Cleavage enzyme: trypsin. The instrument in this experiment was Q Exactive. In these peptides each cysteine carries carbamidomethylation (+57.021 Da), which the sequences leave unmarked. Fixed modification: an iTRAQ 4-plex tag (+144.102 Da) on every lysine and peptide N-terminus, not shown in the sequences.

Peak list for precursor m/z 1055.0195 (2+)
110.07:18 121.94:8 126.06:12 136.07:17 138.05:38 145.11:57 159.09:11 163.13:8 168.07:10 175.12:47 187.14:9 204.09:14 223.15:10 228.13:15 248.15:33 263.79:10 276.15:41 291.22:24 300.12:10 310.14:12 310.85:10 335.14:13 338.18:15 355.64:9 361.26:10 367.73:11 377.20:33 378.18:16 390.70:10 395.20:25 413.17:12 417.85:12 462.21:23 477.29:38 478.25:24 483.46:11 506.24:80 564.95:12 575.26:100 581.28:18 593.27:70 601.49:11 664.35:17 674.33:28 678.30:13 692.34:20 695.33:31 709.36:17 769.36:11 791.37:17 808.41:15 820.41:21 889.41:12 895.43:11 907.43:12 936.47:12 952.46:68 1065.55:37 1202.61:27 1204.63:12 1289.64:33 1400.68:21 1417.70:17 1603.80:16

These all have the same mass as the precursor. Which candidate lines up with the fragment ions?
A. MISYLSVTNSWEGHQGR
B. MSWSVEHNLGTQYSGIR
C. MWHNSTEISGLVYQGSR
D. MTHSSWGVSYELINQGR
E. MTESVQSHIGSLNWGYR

MTESVQSHIGSLNWGYR, labeled E.

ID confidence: confident
Explained peaks:
110.07  immonium H
136.07  immonium Y
145.11  whole tag
159.09  immonium W
175.12  y1
228.13  int. VQ
248.15  a1
276.15  b1
338.18  y2
377.20  b2
378.18  y3-NH3
395.20  y3
478.25  a3
506.24  b3
575.26  b4-H2O
581.28  y4
593.27  b4
664.35  a5
674.33  b5-H2O
678.30  y5-NH3
692.34  b5
695.33  y5
709.36  y12 2+
808.41  y6
820.41  b6
889.41  b7-H2O
895.43  y7
907.43  b7
952.46  y8
1065.55  y9
1202.61  y10
1289.64  y11
1400.68  y12-NH3
1417.70  y12
1603.80  y14